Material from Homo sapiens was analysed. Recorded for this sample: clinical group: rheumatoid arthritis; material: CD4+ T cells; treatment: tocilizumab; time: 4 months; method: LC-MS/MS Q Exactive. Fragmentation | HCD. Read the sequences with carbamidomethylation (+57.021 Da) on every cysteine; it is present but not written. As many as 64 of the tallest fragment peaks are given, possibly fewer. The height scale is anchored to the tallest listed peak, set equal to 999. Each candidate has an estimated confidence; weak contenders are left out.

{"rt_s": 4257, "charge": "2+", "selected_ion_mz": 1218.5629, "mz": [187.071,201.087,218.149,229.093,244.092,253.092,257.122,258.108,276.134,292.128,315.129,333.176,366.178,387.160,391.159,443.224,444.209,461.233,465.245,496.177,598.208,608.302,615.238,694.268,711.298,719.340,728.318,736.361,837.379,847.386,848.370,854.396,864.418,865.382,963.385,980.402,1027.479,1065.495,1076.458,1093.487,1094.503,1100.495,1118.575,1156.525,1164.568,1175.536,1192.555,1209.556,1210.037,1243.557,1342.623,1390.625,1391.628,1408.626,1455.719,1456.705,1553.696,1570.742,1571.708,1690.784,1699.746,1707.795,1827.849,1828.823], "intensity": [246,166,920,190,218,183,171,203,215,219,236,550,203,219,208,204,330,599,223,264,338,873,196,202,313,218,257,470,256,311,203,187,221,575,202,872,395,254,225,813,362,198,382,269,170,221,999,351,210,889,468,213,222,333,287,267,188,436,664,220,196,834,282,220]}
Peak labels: {"b2": 187.071, "int(EA)": 201.087, "y2": 218.149, "int(NN)": 229.093, "int(EN)": 244.092, "int(HD)": 253.092, "int(QQ)": 257.122, "b3": 258.108, "int(QF)": 276.134, "int(YQ)": 292.128, "int(AEN)": 315.129, "y3": 333.176, "int(IHD)": 366.178, "int(FQD)": 391.159, "y4-18": 443.224, "y4-17": 444.209, "y4": 461.233, "int(HDLV)": 465.245, "b6-17": 598.208, "y5": 608.302, "b6": 615.238, "b7-17": 711.298, "y6-17": 719.340, "b7": 728.318, "y6": 736.361, "a8": 837.379, "y7-17": 847.386, "y14^2": 854.396, "y7": 864.418, "b8": 865.382, "b9-17": 963.385, "b9": 980.402, "y8": 1027.479, "a10": 1065.495, "b10-17": 1076.458, "b10": 1093.487, "y9": 1156.525, "a11": 1164.568, "b11-17": 1175.536, "b11": 1192.555, "y10": 1243.557, "y11": 1342.623, "b13-18": 1390.625, "b13-18+i": 1391.628, "b13": 1408.626, "y12": 1455.719, "b14-18": 1553.696, "y13": 1570.742, "b14": 1571.708, "b15": 1699.746, "y14": 1707.795}
Proposed peptide: GEAENNIHDLVSEYQQFQDAK as its M+1 isotope (probable)
Molecular formula: C104H155N29O39; From protein: Tubulin beta-1 chain (TUBB1, Q9H4B7); Observed mass: 2435.111 Da (M+1 peak); Order not shown by the fragments: G1-E2, E4-N6, A20-K21